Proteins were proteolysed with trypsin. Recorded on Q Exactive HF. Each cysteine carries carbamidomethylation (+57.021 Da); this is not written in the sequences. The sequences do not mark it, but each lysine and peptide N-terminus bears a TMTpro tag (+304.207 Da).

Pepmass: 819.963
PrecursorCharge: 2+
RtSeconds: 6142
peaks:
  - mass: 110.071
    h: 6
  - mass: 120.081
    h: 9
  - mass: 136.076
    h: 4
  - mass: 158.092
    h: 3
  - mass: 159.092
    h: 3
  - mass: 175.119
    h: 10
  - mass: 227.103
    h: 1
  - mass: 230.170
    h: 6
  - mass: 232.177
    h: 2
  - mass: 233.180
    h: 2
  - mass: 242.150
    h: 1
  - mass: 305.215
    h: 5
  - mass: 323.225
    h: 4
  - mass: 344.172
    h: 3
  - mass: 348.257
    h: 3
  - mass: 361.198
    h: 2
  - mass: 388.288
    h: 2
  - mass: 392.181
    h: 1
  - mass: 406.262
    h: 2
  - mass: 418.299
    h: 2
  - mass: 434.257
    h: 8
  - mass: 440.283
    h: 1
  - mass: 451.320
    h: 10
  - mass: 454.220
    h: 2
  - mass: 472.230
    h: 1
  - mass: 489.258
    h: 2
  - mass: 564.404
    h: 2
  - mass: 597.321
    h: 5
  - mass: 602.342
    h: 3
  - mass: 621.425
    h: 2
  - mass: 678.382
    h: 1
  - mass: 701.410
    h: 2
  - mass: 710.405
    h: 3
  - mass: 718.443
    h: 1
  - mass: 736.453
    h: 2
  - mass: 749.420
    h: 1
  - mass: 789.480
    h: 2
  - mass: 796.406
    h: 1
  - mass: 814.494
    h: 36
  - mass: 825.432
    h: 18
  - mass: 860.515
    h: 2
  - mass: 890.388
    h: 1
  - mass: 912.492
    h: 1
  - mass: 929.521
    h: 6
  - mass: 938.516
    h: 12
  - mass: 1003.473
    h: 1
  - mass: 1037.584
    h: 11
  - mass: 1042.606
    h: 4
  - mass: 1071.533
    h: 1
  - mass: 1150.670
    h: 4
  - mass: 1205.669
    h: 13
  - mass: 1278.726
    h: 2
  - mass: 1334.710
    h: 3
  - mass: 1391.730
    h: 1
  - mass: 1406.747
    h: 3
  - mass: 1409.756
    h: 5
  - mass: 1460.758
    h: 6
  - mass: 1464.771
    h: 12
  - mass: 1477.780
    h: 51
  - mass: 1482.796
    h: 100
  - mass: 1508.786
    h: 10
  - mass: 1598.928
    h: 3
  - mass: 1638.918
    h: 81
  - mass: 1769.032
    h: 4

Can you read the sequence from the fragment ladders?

The precursor ion at m/z 819.963 carries charge 2+, so its neutral mass is 1637.911 Da.

With water plus a proton (19.018) as the starting point, the y ladder from the C-terminus reads:
y1 175.119: +156.101 = R
y2 361.198: +186.079 = W
y3 489.258: +128.060 = Q
y4 602.342: +113.084 = L/I
y5 701.410: +99.068 = V
y6 814.494: +113.084 = L/I
y7 929.521: +115.027 = D
y8 1042.606: +113.085 = L/I
y9 1205.669: +163.063 = Y
MH+ exceeds the last y ion by 433.25, corresponding to E with the terminal +304.21

We read the b series from the N-terminus, starting from a proton (1.007):
b1 434.257: +433.250 = E with the terminal +304.21
b2 597.321: +163.064 = Y
b3 710.405: +113.084 = L/I
b4 825.432: +115.027 = D
b5 938.516: +113.084 = L/I
b6 1037.584: +99.068 = V
b7 1150.670: +113.086 = L/I
b8 1278.726: +128.056 = Q
MH+ less water exceeds the last b ion by 342.18, corresponding to a gap that fits R + W (order open)

The peptide assignment is EYIDLVIQWR, for which the calculated mass is 1637.910 Da. The masses do not tell L from I, so that choice is not read from the ladders.

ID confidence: 0.99
Peaks accounted for:
136.08 imm(Y)
158.09 y(1)-NH3
159.09 imm(W)
175.12 y(1)
305.22 whole tag
344.17 y(2)-NH3
361.20 y(2)
392.18 int(YID)
406.26 a(1)
434.26 b(1)
472.23 y(3)-NH3
489.26 y(3)
597.32 b(2)
602.34 y(4)
701.41 y(5)
710.41 b(3)
814.49 y(6)
825.43 b(4)
912.49 y(7)-NH3
929.52 y(7)
938.52 b(5)
1037.58 b(6)
1042.61 y(8)
1150.67 b(7)
1205.67 y(9)
1278.73 b(8)
1638.92 p